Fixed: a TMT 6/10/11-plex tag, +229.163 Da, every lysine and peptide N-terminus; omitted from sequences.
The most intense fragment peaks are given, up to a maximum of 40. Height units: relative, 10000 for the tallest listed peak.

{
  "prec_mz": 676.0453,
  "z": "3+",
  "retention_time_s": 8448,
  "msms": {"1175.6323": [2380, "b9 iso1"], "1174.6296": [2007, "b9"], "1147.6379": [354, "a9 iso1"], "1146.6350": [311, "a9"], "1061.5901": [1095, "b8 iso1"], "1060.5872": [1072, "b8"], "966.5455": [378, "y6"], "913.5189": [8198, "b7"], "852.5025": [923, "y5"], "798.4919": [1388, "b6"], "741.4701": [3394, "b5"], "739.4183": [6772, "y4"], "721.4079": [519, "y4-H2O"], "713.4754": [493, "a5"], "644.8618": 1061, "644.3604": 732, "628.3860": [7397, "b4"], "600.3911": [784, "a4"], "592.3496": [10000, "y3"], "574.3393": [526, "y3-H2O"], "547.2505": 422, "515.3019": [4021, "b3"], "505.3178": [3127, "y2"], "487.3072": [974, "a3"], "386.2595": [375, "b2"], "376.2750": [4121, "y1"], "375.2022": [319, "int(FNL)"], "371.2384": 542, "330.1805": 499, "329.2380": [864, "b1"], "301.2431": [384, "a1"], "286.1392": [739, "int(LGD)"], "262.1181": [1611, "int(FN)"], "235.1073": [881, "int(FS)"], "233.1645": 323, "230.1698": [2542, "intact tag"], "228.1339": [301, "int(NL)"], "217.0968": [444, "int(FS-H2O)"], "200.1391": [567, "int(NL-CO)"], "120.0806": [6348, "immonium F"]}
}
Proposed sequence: VGELLGDFNLFSEK
Assignment confidence: 0.99
Modifications: only the fixed ones | Molecular formula: C88[13C]8H150N18[15N]2O27 | Calculated mass: 2025.1188 Da | Precursor error: -2.4 ppm | Explained intensity: 95% | Bonds covered: 13 of 13 | Observed mass: 2025.114 Da | Residues the ladder does not order: none

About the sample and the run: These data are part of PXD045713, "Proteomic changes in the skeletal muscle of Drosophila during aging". Sample: Drosophila melanogaster. Cleavage enzyme: trypsin. The spectra come from Orbitrap Fusion, and fragmentation was by HCD.